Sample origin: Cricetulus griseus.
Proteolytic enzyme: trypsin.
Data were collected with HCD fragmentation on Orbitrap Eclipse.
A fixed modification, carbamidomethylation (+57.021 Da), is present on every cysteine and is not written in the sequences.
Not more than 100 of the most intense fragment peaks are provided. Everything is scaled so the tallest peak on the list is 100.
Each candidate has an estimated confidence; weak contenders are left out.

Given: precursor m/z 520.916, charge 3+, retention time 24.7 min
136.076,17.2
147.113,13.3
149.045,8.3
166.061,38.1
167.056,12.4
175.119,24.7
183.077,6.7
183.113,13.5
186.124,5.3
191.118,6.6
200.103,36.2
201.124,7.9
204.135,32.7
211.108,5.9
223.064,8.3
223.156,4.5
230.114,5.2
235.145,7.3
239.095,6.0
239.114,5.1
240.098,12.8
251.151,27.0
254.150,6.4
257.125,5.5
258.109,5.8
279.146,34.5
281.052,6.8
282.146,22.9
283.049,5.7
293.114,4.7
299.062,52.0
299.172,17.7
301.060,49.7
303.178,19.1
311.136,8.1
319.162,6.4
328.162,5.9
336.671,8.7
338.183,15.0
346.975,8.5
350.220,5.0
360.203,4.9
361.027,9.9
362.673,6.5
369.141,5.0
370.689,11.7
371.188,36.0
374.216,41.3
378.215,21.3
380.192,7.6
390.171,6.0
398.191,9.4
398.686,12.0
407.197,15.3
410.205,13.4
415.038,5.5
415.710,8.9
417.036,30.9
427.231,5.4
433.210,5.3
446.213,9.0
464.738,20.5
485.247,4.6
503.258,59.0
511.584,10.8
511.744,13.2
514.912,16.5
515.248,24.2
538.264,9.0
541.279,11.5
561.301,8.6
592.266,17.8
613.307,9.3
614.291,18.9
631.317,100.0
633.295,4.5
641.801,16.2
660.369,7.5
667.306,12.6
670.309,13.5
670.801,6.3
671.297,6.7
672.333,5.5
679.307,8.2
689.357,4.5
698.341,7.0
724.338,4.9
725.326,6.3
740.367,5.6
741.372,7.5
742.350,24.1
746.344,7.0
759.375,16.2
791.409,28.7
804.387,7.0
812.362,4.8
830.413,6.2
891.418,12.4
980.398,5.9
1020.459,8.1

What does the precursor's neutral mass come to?
The neutral mass is 1559.726 Da, from (m/z − 1.00728) × 3.

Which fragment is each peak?
147.113 y1, 204.135 y2, 319.162 y3, 561.301 y5, 689.357 y6, 804.387 y7, 891.418 y8, 446.213 y8^2+, 1020.459 y9, 592.266 y10^2+, 641.801 y11^2+, 698.341 y12^2+, 166.061 b1, 279.146 b2, 378.215 b3, 541.279 b4, 679.307 b11^2+, 186.124 y2-H2O, 672.333 y6-NH3, 336.671 y6-NH3^2+, 360.203 b3-H2O, 251.151 a2, 350.220 a3, 514.912 parent-H2O^3+, 136.076 immonium Y, 515.248 parent-H2O^3+ 13C

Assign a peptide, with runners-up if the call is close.
[+27.9949]-HLVYESDQNKDGK (very likely)

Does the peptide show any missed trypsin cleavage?
1, on the C-terminal side of K10.

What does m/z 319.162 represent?
m/z 319.162, ion y3, the last 3 residues (DGK), charge 1+.